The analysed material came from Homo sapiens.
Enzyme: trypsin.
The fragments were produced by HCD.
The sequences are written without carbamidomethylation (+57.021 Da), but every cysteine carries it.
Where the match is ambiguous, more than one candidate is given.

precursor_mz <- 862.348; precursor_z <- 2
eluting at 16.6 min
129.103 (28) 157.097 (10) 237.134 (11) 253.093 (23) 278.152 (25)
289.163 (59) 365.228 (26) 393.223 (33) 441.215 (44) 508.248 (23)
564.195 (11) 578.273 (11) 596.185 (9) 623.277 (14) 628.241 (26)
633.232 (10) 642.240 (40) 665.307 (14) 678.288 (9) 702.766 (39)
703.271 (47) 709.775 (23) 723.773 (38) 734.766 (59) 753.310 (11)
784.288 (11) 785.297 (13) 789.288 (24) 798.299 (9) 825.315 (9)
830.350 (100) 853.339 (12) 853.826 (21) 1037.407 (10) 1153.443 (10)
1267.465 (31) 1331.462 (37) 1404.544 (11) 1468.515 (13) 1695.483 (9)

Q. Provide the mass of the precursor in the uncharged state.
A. 1722.681 Da, obtained as 2 × (m/z − 1.00728).

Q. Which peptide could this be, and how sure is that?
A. GVVHDDM[Oxidation]ECSHYMK 99%

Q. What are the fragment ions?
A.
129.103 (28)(a2) 157.097 (10)(b2) 237.134 (11)(int(VH)) 253.093 (23)(int(HD)) 278.152 (25)(y2)
289.163 (59)(none) 365.228 (26)(a4) 393.223 (33)(b4) 441.215 (44)(y3) 508.248 (23)(b5)
564.195 (11)(none) 578.273 (11)(y4) 596.185 (9)(none) 623.277 (14)(b6) 628.241 (26)(none)
633.232 (10)(b11-H2O++) 642.240 (40)(b11++) 665.307 (14)(y5) 678.288 (9)(none) 702.766 (39)(y11-CH4SO++)
703.271 (47)(y11-CH4SO++ 13C) 709.775 (23)(none) 723.773 (38)(b12++) 734.766 (59)(y11++) 753.310 (11)(none)
784.288 (11)(none) 785.297 (13)(none) 789.288 (24)(b13++) 798.299 (9)(none) 825.315 (9)(y13-NH3++)
830.350 (100)(p-CH4SO++) 853.339 (12)(p-H2O++) 853.826 (21)(p-NH3++) 1037.407 (10)(none) 1153.443 (10)(none)
1267.465 (31)(y10-CH4SO) 1331.462 (37)(y10) 1404.544 (11)(none) 1468.515 (13)(y11) 1695.483 (9)(none)

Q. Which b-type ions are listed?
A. b2, b4, b5, b6, b11, b12 and b13.

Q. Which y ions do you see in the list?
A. y2, y3, y4, y5, y10 and y11.